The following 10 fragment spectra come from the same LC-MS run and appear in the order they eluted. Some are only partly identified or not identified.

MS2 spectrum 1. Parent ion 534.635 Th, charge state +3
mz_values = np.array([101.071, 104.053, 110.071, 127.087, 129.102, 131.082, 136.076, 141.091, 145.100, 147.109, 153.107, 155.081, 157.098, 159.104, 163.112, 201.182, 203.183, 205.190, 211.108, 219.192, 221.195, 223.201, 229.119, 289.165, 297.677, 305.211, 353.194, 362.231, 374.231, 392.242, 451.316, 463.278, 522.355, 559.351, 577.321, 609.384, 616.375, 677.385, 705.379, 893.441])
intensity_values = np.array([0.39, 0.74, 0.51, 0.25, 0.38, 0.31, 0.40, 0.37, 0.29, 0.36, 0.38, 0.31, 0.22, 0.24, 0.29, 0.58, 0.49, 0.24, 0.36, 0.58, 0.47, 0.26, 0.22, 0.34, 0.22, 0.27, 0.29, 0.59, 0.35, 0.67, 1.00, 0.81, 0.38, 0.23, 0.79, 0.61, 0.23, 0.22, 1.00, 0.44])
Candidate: (+304.21)-SANQMGVSAK(+304.21) with an M+1 precursor [almost certain, 99%]
Assigned peaks: 451.32 is y1 | 522.36 is y2 | 609.38 is y3 | 392.24 is b1 | 463.28 is b2 | 577.32 is b3 | 705.38 is b4 | 893.44 is b6 | 374.23 is y5-18^2+ | 677.39 is a4 | 101.07 is imm. Q | 104.05 is imm. M | 305.21 is tag ion

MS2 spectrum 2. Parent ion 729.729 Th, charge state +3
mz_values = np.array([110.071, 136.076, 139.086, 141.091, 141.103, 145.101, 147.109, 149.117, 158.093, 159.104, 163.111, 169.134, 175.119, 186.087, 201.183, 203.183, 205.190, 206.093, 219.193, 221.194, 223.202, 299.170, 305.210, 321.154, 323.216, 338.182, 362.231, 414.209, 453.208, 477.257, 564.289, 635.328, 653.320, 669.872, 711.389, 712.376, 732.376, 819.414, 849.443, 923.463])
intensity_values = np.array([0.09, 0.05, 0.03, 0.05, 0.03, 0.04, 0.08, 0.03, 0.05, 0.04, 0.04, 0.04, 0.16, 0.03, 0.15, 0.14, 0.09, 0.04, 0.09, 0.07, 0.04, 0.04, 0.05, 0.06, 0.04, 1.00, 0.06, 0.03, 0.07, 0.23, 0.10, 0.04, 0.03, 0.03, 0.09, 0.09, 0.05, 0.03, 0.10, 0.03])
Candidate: (+304.21)-GDSPASSK(+304.21)PVSIN(+0.98)YR [almost certain, 99%]
Protein match: Fibronectin (FN1, A0A8C2PDG4) | Residues: 1658-1672
Assigned peaks: 175.12 is y1 | 338.18 is y2 | 453.21 is y3 | 653.32 is y5 | 849.44 is y7 | 362.23 is b1 | 477.26 is b2 | 564.29 is b3 | 732.38 is b5 | 819.41 is b6 | 669.87 is b8^2+ | 158.09 is y1-17 | 321.15 is y2-17 | 136.08 is imm. Y | 305.21 is tag ion

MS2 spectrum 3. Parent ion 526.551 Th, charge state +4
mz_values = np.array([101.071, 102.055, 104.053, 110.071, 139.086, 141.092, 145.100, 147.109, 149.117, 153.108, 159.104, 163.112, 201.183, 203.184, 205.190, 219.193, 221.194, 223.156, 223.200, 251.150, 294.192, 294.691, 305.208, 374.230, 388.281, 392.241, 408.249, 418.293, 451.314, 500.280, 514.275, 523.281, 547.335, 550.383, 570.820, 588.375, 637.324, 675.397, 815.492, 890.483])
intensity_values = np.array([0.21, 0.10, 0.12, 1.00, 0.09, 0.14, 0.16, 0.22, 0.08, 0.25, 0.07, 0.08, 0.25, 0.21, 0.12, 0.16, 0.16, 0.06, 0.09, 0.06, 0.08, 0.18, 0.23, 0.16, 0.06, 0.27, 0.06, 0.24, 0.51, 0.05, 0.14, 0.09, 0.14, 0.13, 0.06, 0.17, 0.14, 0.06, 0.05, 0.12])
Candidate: (+304.21)-IEQSQHLFQVHK(+304.21) with an M+1 precursor [almost certain, 98%]
Protein match: ARF interacting protein 1 (ARFIP1, A0A8C2PJ84) | Residues: 334-345
Assigned peaks: 451.31 is y1 | 588.38 is y2 | 294.69 is y2^2+ | 815.49 is y4 | 408.25 is y4^2+ | 418.29 is b1 | 547.34 is b2 | 675.40 is b3 | 890.48 is b5 | 514.28 is b6^2+ | 570.82 is b7^2+ | 223.16 is HL-28 internal | 251.15 is HL internal | 101.07 is imm. Q | 102.06 is imm. E | 110.07 is imm. H | 305.21 is tag ion

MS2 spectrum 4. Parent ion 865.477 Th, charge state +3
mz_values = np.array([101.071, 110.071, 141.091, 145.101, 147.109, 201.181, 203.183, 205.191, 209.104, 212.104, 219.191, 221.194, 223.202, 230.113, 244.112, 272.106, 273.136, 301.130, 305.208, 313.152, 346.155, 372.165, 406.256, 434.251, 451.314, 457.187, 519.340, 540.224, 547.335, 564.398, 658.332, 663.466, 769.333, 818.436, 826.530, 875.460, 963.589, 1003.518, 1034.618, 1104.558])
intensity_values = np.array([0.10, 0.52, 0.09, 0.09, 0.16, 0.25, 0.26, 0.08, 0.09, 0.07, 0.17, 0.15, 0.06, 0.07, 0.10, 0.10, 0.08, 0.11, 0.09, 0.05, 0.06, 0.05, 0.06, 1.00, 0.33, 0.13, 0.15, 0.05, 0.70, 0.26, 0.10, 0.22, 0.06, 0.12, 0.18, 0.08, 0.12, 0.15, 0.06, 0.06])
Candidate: (+304.21)-ELPC(+71.04)GQTQTVQAHYVLK(+304.21) [more likely than not, 75%] / something unlisted [less likely, 25%]
Assigned peaks: 451.31 is y1 | 564.40 is y2 | 663.47 is y3 | 826.53 is y4 | 963.59 is y5 | 1034.62 is y6 | 434.25 is b1 | 547.34 is b2 | 818.44 is b4 | 875.46 is b5 | 1003.52 is b6 | 1104.56 is b7 | 406.26 is a1 | 519.34 is a2 | 209.10 is AH internal | 212.10 is QT-18 internal | 230.11 is QT internal | 244.11 is PC(+71.04)-28 internal | 272.11 is PC(+71.04) internal | 301.13 is HY internal | 372.17 is AHY internal | 457.19 is PC(+71.04)GQ internal | 101.07 is imm. Q | 110.07 is imm. H | 305.21 is tag ion

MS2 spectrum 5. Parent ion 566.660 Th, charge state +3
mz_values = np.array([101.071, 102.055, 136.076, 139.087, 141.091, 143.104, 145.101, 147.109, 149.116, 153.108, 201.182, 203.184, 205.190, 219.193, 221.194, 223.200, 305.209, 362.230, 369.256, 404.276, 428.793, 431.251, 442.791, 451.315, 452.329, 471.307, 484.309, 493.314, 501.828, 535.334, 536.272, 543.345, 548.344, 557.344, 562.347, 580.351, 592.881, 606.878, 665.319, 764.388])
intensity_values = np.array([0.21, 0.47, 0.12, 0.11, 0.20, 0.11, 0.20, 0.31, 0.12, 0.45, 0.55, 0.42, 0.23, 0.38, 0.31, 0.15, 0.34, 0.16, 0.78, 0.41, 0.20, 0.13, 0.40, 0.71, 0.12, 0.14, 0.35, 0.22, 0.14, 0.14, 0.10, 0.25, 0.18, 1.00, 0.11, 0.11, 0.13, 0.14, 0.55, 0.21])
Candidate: (+304.21)-GC(+71.04)EVIQEIK(+304.21) [highly likely, 85%] / something unlisted [less likely, 15%]
Assigned peaks: 451.32 is y1 | 362.23 is b1 | 536.27 is b2 | 665.32 is b3 | 764.39 is b4 | 101.07 is imm. Q | 102.06 is imm. E | 305.21 is tag ion

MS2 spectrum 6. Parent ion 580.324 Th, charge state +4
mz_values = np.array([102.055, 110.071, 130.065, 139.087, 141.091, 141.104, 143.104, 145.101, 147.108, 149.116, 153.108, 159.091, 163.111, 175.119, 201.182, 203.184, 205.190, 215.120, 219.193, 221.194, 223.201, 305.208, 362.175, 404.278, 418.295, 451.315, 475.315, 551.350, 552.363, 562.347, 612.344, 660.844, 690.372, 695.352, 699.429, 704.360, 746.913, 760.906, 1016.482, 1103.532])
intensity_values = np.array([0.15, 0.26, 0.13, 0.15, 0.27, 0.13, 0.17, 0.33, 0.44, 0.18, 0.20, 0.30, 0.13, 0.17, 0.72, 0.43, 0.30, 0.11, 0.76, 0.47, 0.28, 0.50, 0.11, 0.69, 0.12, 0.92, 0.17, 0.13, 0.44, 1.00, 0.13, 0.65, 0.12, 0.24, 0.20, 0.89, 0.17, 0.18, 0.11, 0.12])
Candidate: (+304.21)-VFEGN(+0.98)RPTNSIVFTK(+304.21) [about even, 50%] / (+304.21)-VFEGNRPTN(+0.98)SIVFTK(+304.21) [about even, 45%]
Assigned peaks, taking the likeliest candidate: 451.32 is y1 | 552.36 is y2 | 699.43 is y3 | 404.28 is b1 | 551.35 is b2 | 660.84 is b9^2+ | 704.36 is b10^2+ | 760.91 is b11^2+ | 695.35 is b10-18^2+ | 102.06 is imm. E

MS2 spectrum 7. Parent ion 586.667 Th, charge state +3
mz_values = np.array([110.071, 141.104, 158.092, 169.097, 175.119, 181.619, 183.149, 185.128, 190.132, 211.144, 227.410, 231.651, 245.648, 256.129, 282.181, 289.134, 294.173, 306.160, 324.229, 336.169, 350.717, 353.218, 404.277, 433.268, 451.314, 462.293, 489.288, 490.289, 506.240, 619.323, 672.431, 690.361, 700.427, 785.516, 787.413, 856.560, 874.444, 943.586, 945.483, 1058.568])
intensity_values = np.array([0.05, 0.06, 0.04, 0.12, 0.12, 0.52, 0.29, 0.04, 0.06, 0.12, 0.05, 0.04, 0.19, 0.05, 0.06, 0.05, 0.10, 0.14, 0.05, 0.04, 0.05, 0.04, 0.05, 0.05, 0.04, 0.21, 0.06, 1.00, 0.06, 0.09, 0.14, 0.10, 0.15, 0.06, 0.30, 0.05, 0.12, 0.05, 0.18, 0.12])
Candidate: none found

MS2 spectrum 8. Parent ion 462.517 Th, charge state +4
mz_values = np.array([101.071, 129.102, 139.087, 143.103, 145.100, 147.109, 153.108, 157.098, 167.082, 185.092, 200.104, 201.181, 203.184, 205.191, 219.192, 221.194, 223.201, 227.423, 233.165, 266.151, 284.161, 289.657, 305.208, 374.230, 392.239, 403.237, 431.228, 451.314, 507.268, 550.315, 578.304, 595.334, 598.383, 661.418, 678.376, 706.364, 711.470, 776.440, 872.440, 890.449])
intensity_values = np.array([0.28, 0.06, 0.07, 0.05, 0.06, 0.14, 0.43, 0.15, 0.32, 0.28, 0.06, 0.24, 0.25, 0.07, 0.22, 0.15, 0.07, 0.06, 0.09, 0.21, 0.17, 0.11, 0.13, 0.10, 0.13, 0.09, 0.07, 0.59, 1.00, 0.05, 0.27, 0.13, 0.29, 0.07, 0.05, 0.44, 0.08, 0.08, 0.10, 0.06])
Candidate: (+304.21)-SDAQPSVFLFK(+304.21) [almost certain, 99%]
Protein match: Ig-like domain-containing protein (A0A8C2NQS3) | Residues: 118-128
Assigned peaks: 451.31 is y1 | 598.38 is y2 | 711.47 is y3 | 392.24 is b1 | 507.27 is b2 | 578.30 is b3 | 706.36 is b4 | 890.45 is b6 | 872.44 is b6-18 | 550.32 is a3 | 157.10 is PS-28 internal | 167.08 is PS-18 internal | 185.09 is PS internal | 200.10 is AQ internal | 284.16 is PSV internal | 431.23 is PSVF internal | 101.07 is imm. Q | 305.21 is tag ion

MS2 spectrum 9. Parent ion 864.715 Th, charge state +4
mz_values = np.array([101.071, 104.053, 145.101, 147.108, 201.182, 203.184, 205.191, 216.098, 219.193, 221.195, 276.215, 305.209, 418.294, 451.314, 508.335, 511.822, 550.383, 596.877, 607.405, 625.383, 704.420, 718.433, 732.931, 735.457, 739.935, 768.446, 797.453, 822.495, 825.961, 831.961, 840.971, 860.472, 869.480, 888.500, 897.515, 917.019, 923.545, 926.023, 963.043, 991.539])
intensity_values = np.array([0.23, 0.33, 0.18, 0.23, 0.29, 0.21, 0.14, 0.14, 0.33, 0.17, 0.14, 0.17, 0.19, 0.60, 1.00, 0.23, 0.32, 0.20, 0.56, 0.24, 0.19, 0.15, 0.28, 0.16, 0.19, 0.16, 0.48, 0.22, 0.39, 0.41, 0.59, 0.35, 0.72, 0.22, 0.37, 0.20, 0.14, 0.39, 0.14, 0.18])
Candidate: not identified

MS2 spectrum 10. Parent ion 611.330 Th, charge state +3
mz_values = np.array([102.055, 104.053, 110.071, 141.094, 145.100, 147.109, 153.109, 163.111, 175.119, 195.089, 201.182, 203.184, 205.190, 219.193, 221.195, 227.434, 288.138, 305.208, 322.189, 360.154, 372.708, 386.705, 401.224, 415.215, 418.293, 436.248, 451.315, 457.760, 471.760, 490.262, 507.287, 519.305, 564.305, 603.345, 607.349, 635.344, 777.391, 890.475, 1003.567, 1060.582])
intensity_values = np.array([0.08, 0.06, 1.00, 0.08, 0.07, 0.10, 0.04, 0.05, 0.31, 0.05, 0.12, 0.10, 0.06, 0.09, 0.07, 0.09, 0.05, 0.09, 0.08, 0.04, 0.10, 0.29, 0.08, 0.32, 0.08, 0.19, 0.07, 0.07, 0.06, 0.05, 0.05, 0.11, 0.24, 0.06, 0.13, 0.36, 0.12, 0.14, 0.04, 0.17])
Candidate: (+304.21)-MAGAHGLLC(+71.04)LLSDR [highly likely, 90%]
Assigned peaks: 175.12 is y1 | 490.26 is y4 | 603.35 is y5 | 777.39 is y6 | 890.48 is y7 | 1003.57 is y8 | 1060.58 is y9 | 436.25 is b1 | 507.29 is b2 | 564.31 is b3 | 635.34 is b4 | 386.71 is b5^2+ | 415.22 is b6^2+ | 471.76 is b7^2+ | 360.15 is y3-17 | 519.31 is b8-18^2+ | 607.35 is a4 | 195.09 is HG internal | 288.14 is LC(+71.04) internal | 401.22 is LLC(+71.04) internal | 104.05 is imm. M | 110.07 is imm. H

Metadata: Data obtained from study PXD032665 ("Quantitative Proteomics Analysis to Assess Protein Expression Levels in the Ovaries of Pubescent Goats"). The sample originates from Capra hircus. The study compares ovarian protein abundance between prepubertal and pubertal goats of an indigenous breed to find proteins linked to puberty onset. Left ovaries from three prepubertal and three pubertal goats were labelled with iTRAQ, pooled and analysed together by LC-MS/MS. Sample conditions: strain: Anhui white goat; material: ovary; itraq mix: prepubertal and pubertal ovaries. Protein digestion was performed with trypsin. Spectra were acquired on Q Exactive HF.